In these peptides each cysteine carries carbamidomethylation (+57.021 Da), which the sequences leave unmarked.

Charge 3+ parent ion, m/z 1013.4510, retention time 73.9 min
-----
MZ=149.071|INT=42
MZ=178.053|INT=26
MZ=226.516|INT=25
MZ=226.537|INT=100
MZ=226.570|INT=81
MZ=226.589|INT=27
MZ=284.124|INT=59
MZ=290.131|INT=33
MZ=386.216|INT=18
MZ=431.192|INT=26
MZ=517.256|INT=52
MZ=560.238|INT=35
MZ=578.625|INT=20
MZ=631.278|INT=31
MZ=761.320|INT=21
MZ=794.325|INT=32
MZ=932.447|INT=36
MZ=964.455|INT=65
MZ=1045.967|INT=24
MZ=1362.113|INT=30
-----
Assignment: WMPGEFEAYPSTTGVYSM(ox)KVEDMPNR [0.60]; alternatively something unlisted [0.40]
Measured neutral mass: 3037.331 Da
Peak identities:
386.216: y3 +PNR
517.256: y4 +M
761.320: y6 +ED
964.455: y17^2
1045.967: y18^2 +Y
932.447: y17-64^2
290.131: a2
284.124: internal PGE
431.192: internal PGEF
560.238: internal PGEFE
631.278: internal PGEFEA

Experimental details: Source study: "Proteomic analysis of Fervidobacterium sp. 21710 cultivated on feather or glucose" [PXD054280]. The sample: organism: Fervidobacterium sp; strain: DSM 21710; genome: CP126500. The peptides come from proteins digested with trypsin. The peptides were measured on Orbitrap Exploris 480.